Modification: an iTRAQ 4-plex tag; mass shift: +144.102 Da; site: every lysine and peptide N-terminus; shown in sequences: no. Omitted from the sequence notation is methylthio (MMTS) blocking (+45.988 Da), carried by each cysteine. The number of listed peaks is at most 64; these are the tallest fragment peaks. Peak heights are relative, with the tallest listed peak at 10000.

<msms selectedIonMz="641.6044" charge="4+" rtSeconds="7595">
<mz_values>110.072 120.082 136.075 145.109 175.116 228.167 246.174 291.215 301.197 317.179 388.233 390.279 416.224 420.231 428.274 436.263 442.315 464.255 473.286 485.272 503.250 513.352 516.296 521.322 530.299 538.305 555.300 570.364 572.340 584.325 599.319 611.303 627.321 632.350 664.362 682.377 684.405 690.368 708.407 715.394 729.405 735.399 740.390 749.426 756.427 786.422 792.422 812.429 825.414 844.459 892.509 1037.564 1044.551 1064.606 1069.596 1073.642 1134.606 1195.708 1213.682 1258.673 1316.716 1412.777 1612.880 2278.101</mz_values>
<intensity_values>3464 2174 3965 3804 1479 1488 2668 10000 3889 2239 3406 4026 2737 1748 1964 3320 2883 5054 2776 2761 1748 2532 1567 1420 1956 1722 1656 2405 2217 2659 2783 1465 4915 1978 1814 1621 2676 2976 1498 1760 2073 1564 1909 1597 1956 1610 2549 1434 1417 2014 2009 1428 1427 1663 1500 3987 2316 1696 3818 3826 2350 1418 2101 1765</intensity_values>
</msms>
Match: LALAGNAAQTLHPLAGQGYNLGLR 0.90
Modifications: only the fixed ones
Theoretical neutral mass: 2562.4152 Da
Precursor error: -10.4 ppm
Protein: 2-octaprenyl-6-methoxyphenyl hydroxylase (DN052_08485, A0A2W1KPK5)
Protein positions: 282-305
Organism: Acidithiobacillus ferrooxidans
Residues whose order the peaks leave open: L1-G5, A7-H12, P13-Q17, N20-L23
Fragment matches: 110.072: imm H, 136.075: imm Y, 175.116: y1, 570.364: b5, 572.340: y5, 684.405: b6, 735.399: y6, 749.426: b14-H2O^2, 792.422: y7, 1037.564: b10-H2O, 1044.551: b20-H2O^2, 1258.673: y12

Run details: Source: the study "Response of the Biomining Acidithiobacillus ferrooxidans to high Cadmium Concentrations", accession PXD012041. Organism(s): Acidithiobacillus ferrooxidans ATCC 53993. Experimental condition: strain: ATCC 53993; material: cells; itraq mix: control (114), adapted to 100 mM CdSO4 (115), 60 min shock in 75 mM CdSO4 (116). Proteins were cut into peptides with trypsin. Mass spectrometer used: TripleTOF 5600.